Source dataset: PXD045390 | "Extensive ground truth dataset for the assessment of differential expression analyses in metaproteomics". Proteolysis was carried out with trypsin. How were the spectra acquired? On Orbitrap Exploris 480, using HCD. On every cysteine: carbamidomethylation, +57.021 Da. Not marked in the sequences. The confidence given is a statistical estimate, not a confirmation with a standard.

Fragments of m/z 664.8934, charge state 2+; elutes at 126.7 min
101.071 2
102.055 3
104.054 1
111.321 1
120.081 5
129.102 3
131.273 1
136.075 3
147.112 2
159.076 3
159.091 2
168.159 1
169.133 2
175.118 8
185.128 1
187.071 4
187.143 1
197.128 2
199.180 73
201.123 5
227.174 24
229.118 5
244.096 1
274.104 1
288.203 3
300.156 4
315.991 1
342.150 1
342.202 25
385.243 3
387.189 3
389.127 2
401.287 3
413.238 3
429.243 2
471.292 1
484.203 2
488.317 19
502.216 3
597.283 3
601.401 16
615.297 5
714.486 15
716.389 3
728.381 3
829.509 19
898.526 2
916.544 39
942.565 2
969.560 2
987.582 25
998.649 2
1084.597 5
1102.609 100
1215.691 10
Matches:
- LLDASDLISLLR	0.99
Mods: none; Explained intensity: 90%; Cleavages seen: 11 of 11; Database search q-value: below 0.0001
Fragment ions: 159.076 int(AS), 175.118 y1, 187.071 int(DA), 199.180 a2, 201.123 int(IS), 227.174 b2, 229.118 int(LD), 274.104 int(DAS), 288.203 y2, 300.156 int(LDA), 342.202 b3, 385.243 a4, 387.189 int(LDAS), 389.127 int(DASD), 401.287 y3, 413.238 b4, 471.292 y4-NH3, 488.317 y4, 597.283 b6-H2O, 601.401 y5, 615.297 b6, 714.486 y6, 728.381 b7, 829.509 y7, 898.526 y8-H2O, 916.544 y8, 987.582 y9, 1084.597 y10-H2O, 1102.609 y10, 1215.691 y11